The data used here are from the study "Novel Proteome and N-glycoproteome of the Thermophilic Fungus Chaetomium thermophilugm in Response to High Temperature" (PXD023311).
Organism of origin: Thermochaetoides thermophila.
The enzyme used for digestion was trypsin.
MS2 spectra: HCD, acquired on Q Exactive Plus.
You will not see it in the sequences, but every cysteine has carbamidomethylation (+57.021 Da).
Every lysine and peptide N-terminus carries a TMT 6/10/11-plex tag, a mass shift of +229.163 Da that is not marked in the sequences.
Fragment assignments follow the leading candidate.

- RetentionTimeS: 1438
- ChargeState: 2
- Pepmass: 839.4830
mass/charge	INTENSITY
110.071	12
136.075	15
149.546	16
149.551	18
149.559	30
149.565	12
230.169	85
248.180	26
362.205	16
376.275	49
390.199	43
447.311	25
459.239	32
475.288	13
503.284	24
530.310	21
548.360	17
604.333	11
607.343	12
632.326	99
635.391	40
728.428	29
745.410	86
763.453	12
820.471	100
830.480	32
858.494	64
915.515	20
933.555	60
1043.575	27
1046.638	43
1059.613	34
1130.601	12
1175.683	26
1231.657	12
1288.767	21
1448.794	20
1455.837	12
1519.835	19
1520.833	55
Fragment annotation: {"whole tag": 230.169, "a1": 362.205, "y1": 376.275, "b1": 390.199, "y2": 447.311, "a2": 475.288, "b2": 503.284, "y3": 548.360, "a3": 604.333, "b3": 632.326, "y4": 635.391, "b4": 745.410, "y5": 763.453, "y6": 820.471, "parent-H2O 2+": 830.480, "b5": 858.494, "b6": 915.515, "y7": 933.555, "b7": 1043.575, "y8": 1046.638, "b8": 1130.601, "y9": 1175.683, "b9": 1231.657, "y10": 1288.767}
Candidates: {"CLELLGQSTAK": "99%"}
PTMs: only the fixed ones; Elemental formula: C67[13C]8H130N16[15N]2O22S; Theoretical neutral mass: 1676.9537 Da; Matched intensity: 72%; Bonds covered: 10 of 10; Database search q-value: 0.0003; Taxon: Chaetomium thermophilum; Measured neutral mass: 1676.951 Da; Order not fixed by the main ion series: none